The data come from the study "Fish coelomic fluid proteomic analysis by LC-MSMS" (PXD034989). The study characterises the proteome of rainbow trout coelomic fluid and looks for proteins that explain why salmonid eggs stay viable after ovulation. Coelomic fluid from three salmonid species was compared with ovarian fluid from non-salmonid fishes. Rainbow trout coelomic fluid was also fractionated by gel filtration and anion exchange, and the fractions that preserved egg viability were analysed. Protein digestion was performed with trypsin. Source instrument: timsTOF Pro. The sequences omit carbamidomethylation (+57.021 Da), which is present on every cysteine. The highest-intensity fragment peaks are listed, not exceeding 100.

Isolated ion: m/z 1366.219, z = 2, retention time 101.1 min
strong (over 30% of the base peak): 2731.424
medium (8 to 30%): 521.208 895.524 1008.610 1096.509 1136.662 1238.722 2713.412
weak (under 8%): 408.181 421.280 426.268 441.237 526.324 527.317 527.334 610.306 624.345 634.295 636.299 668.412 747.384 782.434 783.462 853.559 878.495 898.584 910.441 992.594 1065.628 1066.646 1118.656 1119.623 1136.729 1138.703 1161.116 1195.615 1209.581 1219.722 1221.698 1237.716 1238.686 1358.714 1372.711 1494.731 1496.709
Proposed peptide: DILALQQLIGATPTSIGEYLIDCAR (prob. 0.80) or DILALQQLIGATPTSIGEYLLDCAR (prob. 0.15)
The sequence fits with Ile and with Leu.
Fragment annotation, assuming the first:
426.27 int(LALQ)
521.21 y4
526.32 b5
634.30 y5
747.38 y6
782.43 b7
878.50 b8-NH3
895.52 b8
910.44 y7
1008.61 b9
1065.63 b10
1096.51 y9
1118.66 b11-H2O
1119.62 b11-NH3
1136.66 b11
1195.62 y22^2+
1209.58 y10
1219.72 b12-H2O
1237.72 b12
1238.72 b12 M+1
1494.73 y13
2731.42 precursor